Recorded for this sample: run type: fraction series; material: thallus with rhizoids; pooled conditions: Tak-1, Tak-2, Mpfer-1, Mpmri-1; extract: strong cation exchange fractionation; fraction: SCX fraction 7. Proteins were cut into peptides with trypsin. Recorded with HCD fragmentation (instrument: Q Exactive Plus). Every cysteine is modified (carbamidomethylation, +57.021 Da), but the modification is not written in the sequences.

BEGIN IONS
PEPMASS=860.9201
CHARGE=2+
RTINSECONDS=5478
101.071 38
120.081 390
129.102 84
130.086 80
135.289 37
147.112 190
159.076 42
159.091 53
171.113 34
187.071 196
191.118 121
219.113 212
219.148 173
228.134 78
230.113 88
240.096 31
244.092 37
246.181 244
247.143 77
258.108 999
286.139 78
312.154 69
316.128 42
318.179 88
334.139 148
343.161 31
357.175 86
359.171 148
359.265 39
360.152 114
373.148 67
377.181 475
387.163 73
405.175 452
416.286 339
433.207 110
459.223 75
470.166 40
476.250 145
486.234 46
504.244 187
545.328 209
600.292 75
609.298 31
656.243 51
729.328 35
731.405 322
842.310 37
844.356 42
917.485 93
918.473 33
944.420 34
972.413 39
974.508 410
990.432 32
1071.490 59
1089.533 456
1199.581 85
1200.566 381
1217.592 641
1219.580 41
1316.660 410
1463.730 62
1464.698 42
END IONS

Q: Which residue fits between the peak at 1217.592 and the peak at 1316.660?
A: The spacing of 99.068 matches valine (V), whose residue mass is 99.068.

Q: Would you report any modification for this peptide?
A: Nope.

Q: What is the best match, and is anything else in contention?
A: ADAFVQDGWWEGIVK (near certain, 99%)

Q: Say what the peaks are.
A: Q immonium 101.071, F immonium 120.081, y1-H2O 129.102, y1-NH3 130.086, y1 147.112, a2 159.076, W immonium 159.091, int. GI 171.113, b2 187.071, int. AF-CO 191.118, int. AF 219.113, int. FV-CO 219.148, int. VQ 228.134, a3 230.113, b3-H2O 240.096, int. QD 244.092, y2 246.181, int. FV 247.143, b3 258.108, int. WE 316.128, int. AFV 318.179, int. DAF 334.139, int. VQD 343.161, y3 359.265, int. WEG 373.148, a4 377.181, b4-H2O 387.163, b4 405.175, y4 416.286, int. DAFV 433.207, a5 476.250, b5-H2O 486.234, b5 504.244, y5 545.328, y10-H2O 2+ 600.292, y10 2+ 609.298, y6 731.405, y7 917.485, b9-H2O 972.413, y8 974.508, b9 990.432, y9 1089.533, y10-H2O 1199.581, y10-NH3 1200.566, y10 1217.592, y11 1316.660, y12 1463.730

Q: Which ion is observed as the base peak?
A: m/z 258.108, ion b3, the first 3 residues (ADA), charge 1+.

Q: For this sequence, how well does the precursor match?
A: theoretical_mz=860.9201; error=0.0 ppm.

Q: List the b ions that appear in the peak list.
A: b2, b3, b4, b5 and b9.

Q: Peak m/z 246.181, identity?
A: m/z 246.181, ion y2, the last 2 residues (VK), charge 1+.